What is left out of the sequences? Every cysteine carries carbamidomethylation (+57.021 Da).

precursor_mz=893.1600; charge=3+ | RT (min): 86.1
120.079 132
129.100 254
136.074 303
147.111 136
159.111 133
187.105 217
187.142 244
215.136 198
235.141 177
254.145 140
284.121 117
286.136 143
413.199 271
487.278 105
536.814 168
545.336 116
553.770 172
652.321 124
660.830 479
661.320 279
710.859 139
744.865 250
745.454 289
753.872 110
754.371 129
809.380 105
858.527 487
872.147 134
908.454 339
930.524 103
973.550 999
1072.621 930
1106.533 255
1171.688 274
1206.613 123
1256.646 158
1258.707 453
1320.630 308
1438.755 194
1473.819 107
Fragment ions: 147.111 y1, 545.336 y4, 745.454 y6, 858.527 y7, 973.550 y8, 487.278 y8^2, 1072.621 y9, 536.814 y9^2, 1171.688 y10, 1258.707 y11, 215.136 b2, 809.380 b7, 908.454 b8, 1320.630 b12, 660.830 b12^2, 753.872 b14^2, 129.100 y1-H2O, 254.145 b3-H2O, 1256.646 b12-CH4SO, 744.865 b14-H2O^2, 187.142 a2, 159.111 VS-CO internal, 187.105 VS internal, 413.199 PTVD internal, 120.079 immonium F, 754.371 b14^2 isotope
Leading candidate: LTGM(ox)SFRVPTVDVSVVDLTVRLEK, 90%
PTMs: oxidation on M4
Formula: C118H201N31O37S
Monoisotopic mass: 2676.4520 Da
Intensity explained: 76%
Bond coverage: 12 of 23
Neutral mass: 2676.458 Da

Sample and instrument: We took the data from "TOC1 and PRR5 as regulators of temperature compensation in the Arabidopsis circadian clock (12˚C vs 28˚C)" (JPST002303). Material from Arabidopsis thaliana was analysed. Digestion of the proteins employed trypsin. MS/MS on Orbitrap Exploris 480, fragmentation by HCD.